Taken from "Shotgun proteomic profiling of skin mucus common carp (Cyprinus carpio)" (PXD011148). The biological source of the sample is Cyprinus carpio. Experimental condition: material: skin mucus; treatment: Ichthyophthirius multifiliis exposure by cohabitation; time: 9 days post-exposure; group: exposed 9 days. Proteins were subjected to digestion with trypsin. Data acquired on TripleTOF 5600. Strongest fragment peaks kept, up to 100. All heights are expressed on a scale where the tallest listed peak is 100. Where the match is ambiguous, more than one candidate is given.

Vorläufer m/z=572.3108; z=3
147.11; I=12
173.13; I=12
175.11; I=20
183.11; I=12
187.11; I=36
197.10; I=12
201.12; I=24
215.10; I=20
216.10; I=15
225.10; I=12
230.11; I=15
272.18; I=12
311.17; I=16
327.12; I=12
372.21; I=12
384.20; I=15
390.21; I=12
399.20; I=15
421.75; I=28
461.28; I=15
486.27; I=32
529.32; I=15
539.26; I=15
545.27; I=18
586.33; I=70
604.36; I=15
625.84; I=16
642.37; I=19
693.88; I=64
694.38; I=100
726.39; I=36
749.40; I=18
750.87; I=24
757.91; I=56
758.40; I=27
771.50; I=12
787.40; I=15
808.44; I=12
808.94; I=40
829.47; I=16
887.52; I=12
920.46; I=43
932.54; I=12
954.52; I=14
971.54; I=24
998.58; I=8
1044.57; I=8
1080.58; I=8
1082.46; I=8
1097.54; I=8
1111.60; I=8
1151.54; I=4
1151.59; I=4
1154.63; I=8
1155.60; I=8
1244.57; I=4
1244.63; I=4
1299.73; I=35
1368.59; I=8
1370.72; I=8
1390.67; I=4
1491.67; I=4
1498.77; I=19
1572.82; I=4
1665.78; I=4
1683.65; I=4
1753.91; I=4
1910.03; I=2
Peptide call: VTQSQTVEVPFRPAR
Chance of being right: 0.99
Modified residues: none
Precursor mass error: -3.3 ppm
Intensity explained: 37%
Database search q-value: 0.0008
Observed mass: 1713.911 Da
Matched peaks:
421.75 → y7++
971.54 → y8+
486.27 → y8++
586.33 → y10++
1299.73 → y11+
693.88 → y12++
757.91 → y13++
808.44 → y14++
201.12 → b2+
726.39 → y6-NH3+
954.52 → y8-NH3+
1154.63 → y10-NH3+
749.40 → y13-NH3++
311.17 → b3-H2O+
173.13 → a2+